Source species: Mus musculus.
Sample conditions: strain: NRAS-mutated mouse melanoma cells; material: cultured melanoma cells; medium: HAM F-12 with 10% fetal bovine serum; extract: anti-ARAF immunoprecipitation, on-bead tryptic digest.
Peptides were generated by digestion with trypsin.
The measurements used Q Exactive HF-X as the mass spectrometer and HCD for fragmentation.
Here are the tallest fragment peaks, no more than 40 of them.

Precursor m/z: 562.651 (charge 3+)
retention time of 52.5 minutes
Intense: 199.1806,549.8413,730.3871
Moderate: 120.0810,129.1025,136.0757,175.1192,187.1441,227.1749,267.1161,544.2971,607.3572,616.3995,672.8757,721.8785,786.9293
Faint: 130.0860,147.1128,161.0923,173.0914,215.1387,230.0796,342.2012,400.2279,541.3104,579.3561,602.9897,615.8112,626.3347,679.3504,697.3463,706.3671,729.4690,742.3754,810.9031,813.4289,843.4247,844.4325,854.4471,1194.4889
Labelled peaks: 175.1192 is y1, 199.1806 is a2, 227.1749 is b2, 342.2012 is b3, 549.8413 is y9++, 607.3572 is y10++, 672.8757 is y11++, 721.8785 is y12-NH3++, 730.3871 is y12++, 786.9293 is y13++
Best match: LLDMDGIIVEKQRR, 0.90
Elemental formula: C72H128N22O22S | Theoretical neutral mass: 1684.9294 Da | Matched intensity: 58% | Cleavages seen: 6 of 13 | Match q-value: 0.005 | Organism: Mus musculus | Precursor neutral mass: 1684.931 Da | Residues the ladder does not order: G6-R13